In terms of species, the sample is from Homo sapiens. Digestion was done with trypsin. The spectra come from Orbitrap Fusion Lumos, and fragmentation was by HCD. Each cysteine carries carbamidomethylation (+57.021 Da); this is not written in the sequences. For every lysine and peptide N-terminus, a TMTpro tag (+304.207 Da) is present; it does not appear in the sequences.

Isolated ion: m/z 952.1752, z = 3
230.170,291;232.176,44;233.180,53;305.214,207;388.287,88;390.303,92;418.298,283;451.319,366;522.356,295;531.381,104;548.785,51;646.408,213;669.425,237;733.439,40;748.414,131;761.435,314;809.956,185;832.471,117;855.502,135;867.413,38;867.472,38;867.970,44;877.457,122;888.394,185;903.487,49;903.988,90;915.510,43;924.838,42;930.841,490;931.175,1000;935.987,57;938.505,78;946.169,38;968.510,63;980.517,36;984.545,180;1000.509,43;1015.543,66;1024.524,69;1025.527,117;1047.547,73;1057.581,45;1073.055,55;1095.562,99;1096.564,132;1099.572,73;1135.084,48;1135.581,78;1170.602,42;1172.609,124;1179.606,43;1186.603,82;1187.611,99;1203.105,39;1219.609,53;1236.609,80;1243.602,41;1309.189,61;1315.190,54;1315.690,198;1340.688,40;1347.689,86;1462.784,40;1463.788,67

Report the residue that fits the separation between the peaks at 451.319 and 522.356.
The residue matching the gap of 71.037 is alanine (A), residue mass 71.037.

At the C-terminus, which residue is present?
K, lysine.

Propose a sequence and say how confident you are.
LLDDAM[+15.9949]AADKSDEWFAK (very strong)

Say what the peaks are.
- p-CH4SO(3+) iso1, 931.175
- p-CH4SO(3+), 930.841
- y1, 451.319
- b4, 761.435
- y2, 522.356
- b1, 418.298
- y3, 669.425
- b3, 646.408
- intact tag, 305.214
- y8(2+), 809.956
- y5, 984.545
- y4, 855.502
- b9-CH4SO, 1172.609
- b5, 832.471
- b2, 531.381
- y7 iso1, 1187.611
- a1, 390.303
- y7, 1186.603
- b9, 1236.609
- y11(2+), 938.505
- y6, 1099.572
- y13(2+), 1047.547
- y13-CH4SO(2+), 1015.543
- b12(2+), 935.987
- b8-CH4SO, 1057.581
- y9(2+) iso1, 867.970
- b13(2+), 1000.509
- b6-CH4SO, 915.510
- a4, 733.439
- p-H2O(3+), 946.169
- y9(2+), 867.472

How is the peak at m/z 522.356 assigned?
The peak at m/z 522.356 is y2: the last 2 residues (AK), charge 1+.

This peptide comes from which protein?
Glyoxalase domain-containing protein 4 (GLOD4, Q9HC38), residues 289 to 305.

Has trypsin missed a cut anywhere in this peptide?
The sequence shows 1: after K10.

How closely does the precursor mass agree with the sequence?
The calculated m/z comes out at 952.1753, for an error of -0.1 ppm.